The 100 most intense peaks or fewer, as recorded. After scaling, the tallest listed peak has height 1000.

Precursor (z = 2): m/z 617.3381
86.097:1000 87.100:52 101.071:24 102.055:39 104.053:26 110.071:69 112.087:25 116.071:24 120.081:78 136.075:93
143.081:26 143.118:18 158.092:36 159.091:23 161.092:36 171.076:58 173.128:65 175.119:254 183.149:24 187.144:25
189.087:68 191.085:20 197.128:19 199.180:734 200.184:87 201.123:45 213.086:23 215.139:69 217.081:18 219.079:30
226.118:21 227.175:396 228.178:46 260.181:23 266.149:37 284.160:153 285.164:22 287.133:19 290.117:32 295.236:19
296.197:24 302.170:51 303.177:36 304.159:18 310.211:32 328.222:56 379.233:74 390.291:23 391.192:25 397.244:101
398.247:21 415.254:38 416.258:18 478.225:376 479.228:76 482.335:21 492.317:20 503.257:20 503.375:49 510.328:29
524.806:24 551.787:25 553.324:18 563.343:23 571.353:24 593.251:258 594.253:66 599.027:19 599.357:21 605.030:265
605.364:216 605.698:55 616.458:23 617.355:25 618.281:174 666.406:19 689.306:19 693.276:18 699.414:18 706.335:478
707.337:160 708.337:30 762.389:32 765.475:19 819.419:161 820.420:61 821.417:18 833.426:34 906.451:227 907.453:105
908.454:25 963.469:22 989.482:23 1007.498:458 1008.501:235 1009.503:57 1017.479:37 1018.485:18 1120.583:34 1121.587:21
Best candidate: LLTSILDSSER 99%
Molecular formula: C52H92N14O20; Monoisotopic mass: 1232.6612 Da; Mass error: +0.3 ppm; Intensity explained: 77%; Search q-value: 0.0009; Protein: Kynureninase (Kynu, Q9CXF0); Observed mass: 1232.662 Da
Identified fragments:
- y1, 175.12
- y2, 304.16
- y3, 391.19
- y4, 478.23
- y5, 593.25
- y6, 706.34
- y7, 819.42
- y8, 906.45
- y9, 1007.50
- y10, 1120.58
- b2, 227.18
- b3, 328.22
- b4, 415.25
- y1-NH3, 158.09
- y2-NH3, 287.13
- y6-NH3, 689.31
- y9-H2O, 989.48
- y10-H2O++, 551.79
- b3-H2O, 310.21
- b4-H2O, 397.24
- b5-H2O, 510.33
- a2, 199.18
- TS-CO internal, 161.09
- TS-H2O internal, 171.08
- SI-CO internal, 173.13
- LT-CO internal, 187.14
- TS internal, 189.09
- LT-H2O internal, 197.13
- SI internal, 201.12
- LT internal, 215.14
- SE internal, 217.08
- LTS-H2O internal, 284.16
- LTS internal, 302.17
- Imm-L/I, 86.10
- Imm-E, 102.06
- Imm-R-NH3, 112.09
- Imm-L/I isotope, 87.10
- a2 isotope, 200.18
- b2 isotope, 228.18
- LTS-H2O internal isotope, 285.16
- b4-H2O isotope, 398.25
- b4 isotope, 416.26
- y4 isotope, 479.23
- y5 isotope, 594.25
- y6 isotope, 707.34
- y6 2nd isotope, 708.34
- y7 isotope, 820.42
- y7 2nd isotope, 821.42
- y8 isotope, 907.45
- y8 2nd isotope, 908.45
- y9 isotope, 1008.50
- y9 2nd isotope, 1009.50
- y10 isotope, 1121.59

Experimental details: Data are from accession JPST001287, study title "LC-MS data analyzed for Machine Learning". Organism: Mus musculus. Recorded for this sample: strain: C57BL/6; material: liver; health: healthy adult male; extract: tryptic and Lys-C peptides; mix: light and heavy dimethyl-labelled liver digest 1:1. The proteins were cleaved with trypsin. Acquisition instrument: Q Exactive.